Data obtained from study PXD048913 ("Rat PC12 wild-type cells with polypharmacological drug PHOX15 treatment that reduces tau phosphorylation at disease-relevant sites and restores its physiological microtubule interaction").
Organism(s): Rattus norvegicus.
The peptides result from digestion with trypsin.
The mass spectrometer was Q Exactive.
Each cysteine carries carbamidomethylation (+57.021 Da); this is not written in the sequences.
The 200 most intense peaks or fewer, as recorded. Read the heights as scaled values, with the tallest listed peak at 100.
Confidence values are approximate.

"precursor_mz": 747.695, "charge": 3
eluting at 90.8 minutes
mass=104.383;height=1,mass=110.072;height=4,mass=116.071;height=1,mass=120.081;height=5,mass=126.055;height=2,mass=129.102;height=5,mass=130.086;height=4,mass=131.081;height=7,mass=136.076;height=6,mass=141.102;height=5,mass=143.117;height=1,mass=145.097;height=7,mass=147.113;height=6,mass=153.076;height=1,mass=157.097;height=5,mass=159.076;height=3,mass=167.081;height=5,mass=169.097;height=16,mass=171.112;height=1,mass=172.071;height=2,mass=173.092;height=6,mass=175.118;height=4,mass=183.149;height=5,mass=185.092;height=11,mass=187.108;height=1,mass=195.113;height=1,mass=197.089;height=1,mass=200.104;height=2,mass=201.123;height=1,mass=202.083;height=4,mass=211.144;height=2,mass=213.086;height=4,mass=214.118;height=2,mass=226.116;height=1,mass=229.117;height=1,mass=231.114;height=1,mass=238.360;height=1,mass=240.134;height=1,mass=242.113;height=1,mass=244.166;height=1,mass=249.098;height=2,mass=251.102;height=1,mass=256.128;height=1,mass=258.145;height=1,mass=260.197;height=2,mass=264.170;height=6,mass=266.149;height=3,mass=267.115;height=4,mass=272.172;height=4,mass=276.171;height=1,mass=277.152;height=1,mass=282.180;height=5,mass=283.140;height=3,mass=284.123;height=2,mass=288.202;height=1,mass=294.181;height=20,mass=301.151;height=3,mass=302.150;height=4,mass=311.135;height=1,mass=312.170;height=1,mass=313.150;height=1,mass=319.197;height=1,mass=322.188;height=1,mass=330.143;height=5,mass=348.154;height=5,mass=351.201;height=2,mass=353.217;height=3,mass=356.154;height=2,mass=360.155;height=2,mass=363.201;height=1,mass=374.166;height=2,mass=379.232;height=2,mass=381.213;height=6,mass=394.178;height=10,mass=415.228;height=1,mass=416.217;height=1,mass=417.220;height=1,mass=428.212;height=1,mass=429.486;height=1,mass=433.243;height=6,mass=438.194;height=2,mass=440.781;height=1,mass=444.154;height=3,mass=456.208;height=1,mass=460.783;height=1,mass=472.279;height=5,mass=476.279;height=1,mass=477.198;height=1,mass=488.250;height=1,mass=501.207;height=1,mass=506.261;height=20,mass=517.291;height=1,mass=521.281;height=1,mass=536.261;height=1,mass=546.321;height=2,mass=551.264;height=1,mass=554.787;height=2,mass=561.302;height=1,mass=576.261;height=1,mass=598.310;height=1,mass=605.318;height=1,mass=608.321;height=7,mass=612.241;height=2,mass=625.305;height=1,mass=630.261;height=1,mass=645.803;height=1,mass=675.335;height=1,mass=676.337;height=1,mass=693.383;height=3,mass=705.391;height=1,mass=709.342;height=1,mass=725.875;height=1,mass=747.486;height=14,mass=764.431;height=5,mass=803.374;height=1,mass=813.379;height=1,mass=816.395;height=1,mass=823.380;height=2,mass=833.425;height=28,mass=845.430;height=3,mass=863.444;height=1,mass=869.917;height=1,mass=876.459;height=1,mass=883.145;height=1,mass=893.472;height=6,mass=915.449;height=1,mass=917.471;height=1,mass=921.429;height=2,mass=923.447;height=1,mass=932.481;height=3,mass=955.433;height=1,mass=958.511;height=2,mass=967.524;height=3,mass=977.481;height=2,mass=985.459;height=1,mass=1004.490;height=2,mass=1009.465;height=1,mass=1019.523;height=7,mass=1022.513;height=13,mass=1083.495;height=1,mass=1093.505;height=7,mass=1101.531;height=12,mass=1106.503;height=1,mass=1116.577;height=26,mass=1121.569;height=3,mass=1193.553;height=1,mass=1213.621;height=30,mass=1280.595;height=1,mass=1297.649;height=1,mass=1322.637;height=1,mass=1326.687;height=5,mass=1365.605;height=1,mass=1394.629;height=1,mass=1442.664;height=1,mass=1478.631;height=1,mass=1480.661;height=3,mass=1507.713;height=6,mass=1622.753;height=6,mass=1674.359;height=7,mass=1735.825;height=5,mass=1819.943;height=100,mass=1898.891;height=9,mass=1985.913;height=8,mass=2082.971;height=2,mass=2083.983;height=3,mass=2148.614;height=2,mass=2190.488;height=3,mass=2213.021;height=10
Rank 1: SAPSYLDSATRDPSTSVPDFK - 90%
Molecular formula: C97H149N25O36
Bonds covered: 11 of 20
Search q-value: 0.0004
Protein's organism: Rattus norvegicus
Order not fixed by the main ion series: S1-A2, Y5-L6, S8-A9, T10-D12, P13-S16, P18-D19
Ions assigned:
| m/z | ion |
|---|---|
| 147.113 | y1 +K |
| 294.181 | y2 +F |
| 506.261 | y4 +PD |
| 605.318 | y5 +V |
| 977.481 | y9 |
| 675.335 | y12²⁺ +TRD |
| 1507.713 | y14 +SA |
| 1622.753 | y15 +D |
| 1898.891 | y17 +YL |
| 1985.913 | y18 +S |
| 2082.971 | y19 +P |
| 159.076 | b2 +SA |
| 256.128 | b3 +P |
| 1735.825 | b17 |
| 129.102 | y1-H2O |
| 130.086 | y1-NH3 |
| 276.171 | y2-H2O |
| 277.152 | y2-NH3 |
| 488.250 | y4-H2O |
| 803.374 | y15-NH3²⁺ |
| 131.081 | a2 |
| 120.081 | imm. F |
| 136.076 | imm. Y |
| 2083.983 | y19 13C |
Looks chimeric with: APLPPSVPSQFQAR [z=2] - b2 169.097, y1 175.118, b3 282.180, b4 379.232, y4 521.281, y7 833.425, y8 932.481, y9 1019.523, y10 1116.577, y11 1213.621